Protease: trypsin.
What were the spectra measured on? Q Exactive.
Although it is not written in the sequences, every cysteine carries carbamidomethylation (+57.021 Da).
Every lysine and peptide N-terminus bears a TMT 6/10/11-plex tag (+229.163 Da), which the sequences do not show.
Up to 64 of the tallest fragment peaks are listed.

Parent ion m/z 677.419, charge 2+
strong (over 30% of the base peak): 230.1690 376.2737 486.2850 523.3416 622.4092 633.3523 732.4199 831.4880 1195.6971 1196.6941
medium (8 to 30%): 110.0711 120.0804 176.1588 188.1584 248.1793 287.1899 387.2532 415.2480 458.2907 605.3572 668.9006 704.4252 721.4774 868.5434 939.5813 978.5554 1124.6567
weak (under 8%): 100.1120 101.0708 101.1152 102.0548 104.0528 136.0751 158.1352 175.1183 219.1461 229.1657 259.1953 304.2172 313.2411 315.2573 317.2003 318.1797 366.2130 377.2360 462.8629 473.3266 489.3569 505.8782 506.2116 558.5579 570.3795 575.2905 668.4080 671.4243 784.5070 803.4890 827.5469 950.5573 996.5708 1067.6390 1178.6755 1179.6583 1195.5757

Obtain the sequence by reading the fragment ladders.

The uncharged mass of the precursor at m/z 677.419 (2+) is 1352.823 Da.

We read the y series from the C-terminus, starting from water plus a proton (19.018):
y1 376.2737: +357.2559 = K(+229.16)
y2 523.3416: +147.0679 = F
y3 622.4092: +99.0676 = V
y4 721.4774: +99.0682 = V
y5 868.5434: +147.0660 = F
y6 939.5813: +71.0379 = A
y7 1067.6390: +128.0577 = Q
From: last y ion; to: whole peptide (MH+); difference: 286.19 = G with the terminal +229.16

b ions read from the N-terminal end; the starting point is a proton (1.007):
b1 287.1899: +286.1826 = G with the terminal +229.16
b2 415.2480: +128.0581 = Q
b3 486.2850: +71.0370 = A
b4 633.3523: +147.0673 = F
b5 732.4199: +99.0676 = V
b6 831.4880: +99.0681 = V
b7 978.5554: +147.0674 = F
Taking water and the last b ion from MH+ leaves 357.26 = K(+229.16)

We match the spectrum to GQAFVVFK, calculated mass 1352.822 Da.

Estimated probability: 0.99
Assigned peaks: 230.1690 (tag ion); 732.4199 (b5); 633.3523 (b4); 376.2737 (y1); 523.3416 (y2); 831.4880 (b6); 622.4092 (y3); 486.2850 (b3); 415.2480 (b2); 868.5434 (y5); 721.4774 (y4); 287.1899 (b1); 939.5813 (y6); 120.0804 (immonium F); 978.5554 (b7); 387.2532 (a2); 605.3572 (a4); 668.9006 (prec-17^2+); 458.2907 (a3); 704.4252 (a5); 101.0708 (immonium Q); 668.4080 (prec-18^2+); 1067.6390 (y7); 259.1953 (a1); 803.4890 (a6); 950.5573 (a7); 318.1797 (internal AFV)